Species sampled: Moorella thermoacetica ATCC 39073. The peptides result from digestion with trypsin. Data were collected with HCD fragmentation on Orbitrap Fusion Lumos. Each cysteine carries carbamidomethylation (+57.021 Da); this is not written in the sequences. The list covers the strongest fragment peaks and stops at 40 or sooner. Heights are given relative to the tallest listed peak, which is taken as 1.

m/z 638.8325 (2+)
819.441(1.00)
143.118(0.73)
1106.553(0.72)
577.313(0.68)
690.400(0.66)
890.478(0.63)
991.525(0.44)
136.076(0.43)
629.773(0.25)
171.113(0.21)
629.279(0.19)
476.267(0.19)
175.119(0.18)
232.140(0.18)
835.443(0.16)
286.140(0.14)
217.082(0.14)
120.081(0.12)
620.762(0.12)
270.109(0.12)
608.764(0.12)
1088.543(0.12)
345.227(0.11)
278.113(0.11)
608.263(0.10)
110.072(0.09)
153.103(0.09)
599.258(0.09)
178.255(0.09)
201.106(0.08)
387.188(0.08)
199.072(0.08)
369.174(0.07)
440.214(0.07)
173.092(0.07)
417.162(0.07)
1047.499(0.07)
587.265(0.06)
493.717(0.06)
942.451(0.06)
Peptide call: GIDTAEITMIGR [almost certain, 99%]
Calculated monoisotopic mass: 1275.6493 Da; Matched intensity: 75%; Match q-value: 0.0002; Source protein: Putative sulfite reductase-associated electron transfer protein DsrK (Moth_1606, Q2RI27); Organism: Moorella thermoacetica; Observed mass: 1275.650 Da; Termini: one end was not made by the enzyme
Peak identities: y1 at 175.119, y2 at 232.140, y3 at 345.227, y4 at 476.267, y5 at 577.313, y6 at 690.400, y7 at 819.441, y8 at 890.478, y9 at 991.525, y10 at 1106.553, b2 at 171.113, b3 at 286.140, b4 at 387.188, b6 at 587.265, y10-H2O at 1088.543, b2-H2O at 153.103, b4-H2O at 369.174, b5-H2O at 440.214, a2 at 143.118, internal TA at 173.092, internal DT-H2O at 199.072, internal DT at 217.082, internal DTAE at 417.162